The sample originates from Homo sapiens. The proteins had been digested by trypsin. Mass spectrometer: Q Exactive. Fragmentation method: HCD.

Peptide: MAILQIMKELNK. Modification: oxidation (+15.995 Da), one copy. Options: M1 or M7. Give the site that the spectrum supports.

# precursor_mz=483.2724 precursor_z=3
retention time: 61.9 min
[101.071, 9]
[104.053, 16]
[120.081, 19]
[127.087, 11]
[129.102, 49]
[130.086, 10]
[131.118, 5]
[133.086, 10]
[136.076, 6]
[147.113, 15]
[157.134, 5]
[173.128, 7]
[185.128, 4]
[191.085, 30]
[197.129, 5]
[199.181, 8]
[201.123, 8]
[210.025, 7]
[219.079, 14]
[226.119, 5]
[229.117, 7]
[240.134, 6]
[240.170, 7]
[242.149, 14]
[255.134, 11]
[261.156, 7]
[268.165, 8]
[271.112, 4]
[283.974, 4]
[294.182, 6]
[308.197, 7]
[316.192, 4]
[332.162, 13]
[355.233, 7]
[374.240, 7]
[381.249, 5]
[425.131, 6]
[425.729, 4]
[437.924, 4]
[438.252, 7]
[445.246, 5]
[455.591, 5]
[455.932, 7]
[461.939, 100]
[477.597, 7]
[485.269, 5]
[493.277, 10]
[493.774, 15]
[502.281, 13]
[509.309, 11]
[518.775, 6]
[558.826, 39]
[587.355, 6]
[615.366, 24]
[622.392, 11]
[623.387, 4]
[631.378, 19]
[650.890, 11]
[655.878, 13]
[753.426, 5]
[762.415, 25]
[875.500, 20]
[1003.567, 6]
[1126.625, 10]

M1 fits y9^2 at 558.826, y10^2 at 615.366 and y6 at 762.415; the alternative, M7, fails to. It is on M1, making the peptide M(ox)AILQIMKELNK.

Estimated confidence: almost certain
Peaks accounted for: y1 (147.113) | y2 (261.156) | y3 (374.240) | y5 (631.378) | y5^2 (316.192) | y6 (762.415) | y7 (875.500) | y7^2 (438.252) | y8 (1003.567) | y8^2 (502.281) | y9^2 (558.826) | y10^2 (615.366) | y11^2 (650.890) | b2 (219.079) | b3 (332.162) | b4 (445.246) | y1-18 (129.102) | y1-17 (130.086) | y4-18 (485.269) | y8-18^2 (493.277) | y8-17^2 (493.774) | b3-64 (268.165) | b4-64 (381.249) | b5-64 (509.309) | b6-64 (622.392) | b7-64 (753.426) | a2 (191.085) | p-64^3 (461.939) | p-17^3 (477.597) | AI-28 internal (157.134) | AI internal (185.128) | LQ internal (242.149) | ILQ internal (355.233) | imm(Q) (101.071) | imm(M) (104.053)